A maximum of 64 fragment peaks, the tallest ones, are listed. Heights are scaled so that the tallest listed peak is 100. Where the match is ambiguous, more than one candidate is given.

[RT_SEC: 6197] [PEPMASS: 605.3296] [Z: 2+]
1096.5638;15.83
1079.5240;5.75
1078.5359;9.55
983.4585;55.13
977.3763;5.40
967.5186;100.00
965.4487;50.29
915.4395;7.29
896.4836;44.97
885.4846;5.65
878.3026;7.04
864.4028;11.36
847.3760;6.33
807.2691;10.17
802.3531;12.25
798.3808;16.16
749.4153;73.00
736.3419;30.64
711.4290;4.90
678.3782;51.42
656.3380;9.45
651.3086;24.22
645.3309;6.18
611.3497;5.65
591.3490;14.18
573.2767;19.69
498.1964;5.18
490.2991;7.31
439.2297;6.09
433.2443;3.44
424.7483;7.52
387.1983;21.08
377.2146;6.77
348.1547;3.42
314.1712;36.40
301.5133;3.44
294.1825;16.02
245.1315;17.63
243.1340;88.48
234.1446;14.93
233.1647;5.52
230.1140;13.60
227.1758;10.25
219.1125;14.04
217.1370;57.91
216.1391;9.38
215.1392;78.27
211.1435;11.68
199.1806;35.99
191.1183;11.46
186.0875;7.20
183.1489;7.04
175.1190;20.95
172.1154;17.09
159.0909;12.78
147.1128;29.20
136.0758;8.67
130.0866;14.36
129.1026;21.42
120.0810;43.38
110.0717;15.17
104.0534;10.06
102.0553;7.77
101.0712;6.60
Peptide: LEAFASTLTTR - almost certain, 99%
Modified residues: none | Formula: C53H88N14O18 | Error: +3.8 ppm | Explained intensity: 47% | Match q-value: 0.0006 | Source protein: Vacuolar protein sorting-associated protein 51 homolog (VPS51, Q5ZJ25) | Residues whose order the peaks leave open: none
Interpreted peaks:
- y1, 175.12
- y3, 377.21
- y4, 490.30
- y5, 591.35
- y6, 678.38
- y7, 749.42
- y8, 896.48
- y9, 967.52
- y10, 1096.56
- b2, 243.13
- b3, 314.17
- a2, 215.14
- internal AF-CO, 191.12
- internal AF, 219.11
- internal EAF, 348.15
- immonium E, 102.06
- immonium F, 120.08
Further peaks fit a co-eluting peptide: MITQYWPDR/2 at m/z 605.29, with b2 245.13, y3 387.20, y4 573.28, y5 736.34, y6 864.40, y7 965.45, y8 1078.54

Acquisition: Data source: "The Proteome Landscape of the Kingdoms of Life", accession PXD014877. Sample details: organism: Gallus gallus; fraction: high-pH fraction 7. The enzyme used for digestion was trypsin. Mass spectrometer Q Exactive, fragmentation HCD.